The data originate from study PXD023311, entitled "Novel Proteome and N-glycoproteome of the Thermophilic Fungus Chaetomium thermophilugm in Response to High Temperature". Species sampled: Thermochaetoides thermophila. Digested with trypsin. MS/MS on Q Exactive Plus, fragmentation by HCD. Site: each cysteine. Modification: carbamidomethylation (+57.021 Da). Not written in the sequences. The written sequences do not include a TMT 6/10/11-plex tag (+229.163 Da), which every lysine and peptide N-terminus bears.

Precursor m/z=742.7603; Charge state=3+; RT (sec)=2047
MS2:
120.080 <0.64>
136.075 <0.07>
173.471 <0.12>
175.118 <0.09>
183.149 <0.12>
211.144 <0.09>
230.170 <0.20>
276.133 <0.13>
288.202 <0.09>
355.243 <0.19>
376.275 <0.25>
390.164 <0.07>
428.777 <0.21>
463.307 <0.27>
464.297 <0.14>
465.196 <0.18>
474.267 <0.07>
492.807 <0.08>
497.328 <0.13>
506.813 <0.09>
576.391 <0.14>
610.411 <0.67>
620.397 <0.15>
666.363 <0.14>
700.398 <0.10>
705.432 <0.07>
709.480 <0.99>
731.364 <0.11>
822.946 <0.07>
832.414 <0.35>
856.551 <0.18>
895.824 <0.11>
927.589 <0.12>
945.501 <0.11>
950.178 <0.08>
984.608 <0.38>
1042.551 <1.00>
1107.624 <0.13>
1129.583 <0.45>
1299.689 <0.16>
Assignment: APVLVFAGLSPITQEGELR
Posterior probability: 99%
Calculated monoisotopic mass: 2225.2623 Da | Error: -1.4 ppm | Backbone bonds with an ion: 14 of 18 | From protein: Putative thiamin pyrophosphate binding protein (CTHT_0021400, G0S3I7) | Neutral mass: 2225.259 Da | Stretches of unproven order: A1-V3, Q14-E15, G16-E17
Marked peaks:
120.08  imm(F)
175.12  y1
183.15  internal PI-CO
211.14  internal PI
230.17  whole tag
276.13  internal FAG
288.20  y2
474.27  y4
497.33  b3
610.41  b4
709.48  b5
731.36  y6
832.41  y7
856.55  b6
927.59  b7
945.50  y8
984.61  b8
1042.55  y9
1129.58  y10
1299.69  y12